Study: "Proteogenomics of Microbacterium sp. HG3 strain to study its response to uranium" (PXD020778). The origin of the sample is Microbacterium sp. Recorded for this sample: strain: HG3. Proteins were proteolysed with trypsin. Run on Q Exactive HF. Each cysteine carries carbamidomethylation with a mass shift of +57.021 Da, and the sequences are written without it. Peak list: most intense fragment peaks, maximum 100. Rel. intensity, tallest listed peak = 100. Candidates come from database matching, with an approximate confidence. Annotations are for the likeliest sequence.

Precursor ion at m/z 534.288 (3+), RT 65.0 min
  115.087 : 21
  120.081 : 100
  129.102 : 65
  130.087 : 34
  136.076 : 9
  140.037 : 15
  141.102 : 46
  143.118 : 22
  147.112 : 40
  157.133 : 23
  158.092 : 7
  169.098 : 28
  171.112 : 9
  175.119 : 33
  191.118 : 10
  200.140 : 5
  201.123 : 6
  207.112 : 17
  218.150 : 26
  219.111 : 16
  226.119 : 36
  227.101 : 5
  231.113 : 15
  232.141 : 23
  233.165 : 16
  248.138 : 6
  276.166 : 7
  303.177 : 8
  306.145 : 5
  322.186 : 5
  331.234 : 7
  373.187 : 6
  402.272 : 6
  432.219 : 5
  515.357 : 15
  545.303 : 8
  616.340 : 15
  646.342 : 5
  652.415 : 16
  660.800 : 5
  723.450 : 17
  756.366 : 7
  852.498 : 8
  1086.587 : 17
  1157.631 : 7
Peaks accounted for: 120.081 [immonium F]; 129.102 [y1-18]; 130.087 [y1-17]; 141.102 [a2]; 147.112 [y1]; 169.098 [b2]; 191.118 [internal FA-28]; 200.140 [y2-18]; 201.123 [y2-17]; 218.150 [y2]; 219.111 [internal FA]; 226.119 [internal PQ]; 306.145 [internal FAS]; 322.186 [internal AHI]; 331.234 [y3]; 373.187 [internal PQF]; 402.272 [y4]; 515.357 [y5]; 652.415 [y6]; 723.450 [y7]; 852.498 [y8]; 1086.587 [y10]; 1157.631 [y11]
Proposed sequence: APQFASFEAHIALAK [99%]
Elemental formula: C75H113N19O20; Matched intensity: 65%; Bonds covered: 11 of 14; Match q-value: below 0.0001; Observed mass: 1599.842 Da; Order taken from the database: A1-P2, Q3-F4, S6-F7